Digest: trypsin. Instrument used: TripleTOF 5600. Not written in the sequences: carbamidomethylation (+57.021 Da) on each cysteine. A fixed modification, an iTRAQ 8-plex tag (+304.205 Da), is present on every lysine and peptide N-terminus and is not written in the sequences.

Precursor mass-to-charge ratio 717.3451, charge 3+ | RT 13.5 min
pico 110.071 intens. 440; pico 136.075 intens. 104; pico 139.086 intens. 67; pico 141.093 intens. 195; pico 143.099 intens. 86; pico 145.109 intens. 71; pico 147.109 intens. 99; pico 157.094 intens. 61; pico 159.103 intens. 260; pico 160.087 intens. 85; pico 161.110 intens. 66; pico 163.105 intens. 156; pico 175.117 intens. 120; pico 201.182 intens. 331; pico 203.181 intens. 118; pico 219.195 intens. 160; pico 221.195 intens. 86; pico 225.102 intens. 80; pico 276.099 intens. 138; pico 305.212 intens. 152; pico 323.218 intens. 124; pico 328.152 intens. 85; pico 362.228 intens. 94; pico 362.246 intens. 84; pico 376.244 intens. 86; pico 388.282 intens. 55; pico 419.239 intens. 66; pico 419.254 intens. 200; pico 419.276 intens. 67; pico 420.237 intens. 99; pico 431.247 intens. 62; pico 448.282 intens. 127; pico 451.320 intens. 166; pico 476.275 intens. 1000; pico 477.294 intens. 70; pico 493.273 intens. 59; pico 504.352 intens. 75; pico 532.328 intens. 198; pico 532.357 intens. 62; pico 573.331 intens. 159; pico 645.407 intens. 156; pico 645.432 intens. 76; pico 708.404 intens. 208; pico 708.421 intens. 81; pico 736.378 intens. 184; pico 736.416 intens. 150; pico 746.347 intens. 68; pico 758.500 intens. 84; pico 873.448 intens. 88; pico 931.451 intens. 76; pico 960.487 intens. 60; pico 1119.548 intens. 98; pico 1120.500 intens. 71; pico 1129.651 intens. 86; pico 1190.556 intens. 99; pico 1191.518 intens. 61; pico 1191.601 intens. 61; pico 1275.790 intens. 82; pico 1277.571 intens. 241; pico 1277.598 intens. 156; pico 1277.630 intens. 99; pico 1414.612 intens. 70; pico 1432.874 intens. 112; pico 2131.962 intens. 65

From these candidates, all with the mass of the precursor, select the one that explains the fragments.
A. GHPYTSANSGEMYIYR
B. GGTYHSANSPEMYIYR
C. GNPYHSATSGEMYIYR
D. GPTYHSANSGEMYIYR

Option C. Matched b and y ion counts: 3 for A, 3 for B, 10 for C and 3 for D.

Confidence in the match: very strong
Matched peaks:
- immonium H, 110.07
- immonium Y, 136.08
- y1, 175.12
- intact tag, 305.21
- b1, 362.23
- a2, 448.28
- b2, 476.28
- b3, 573.33
- b4, 736.38
- b5, 873.45
- y7, 931.45
- b6, 960.49
- y10, 1190.56
- y11, 1277.57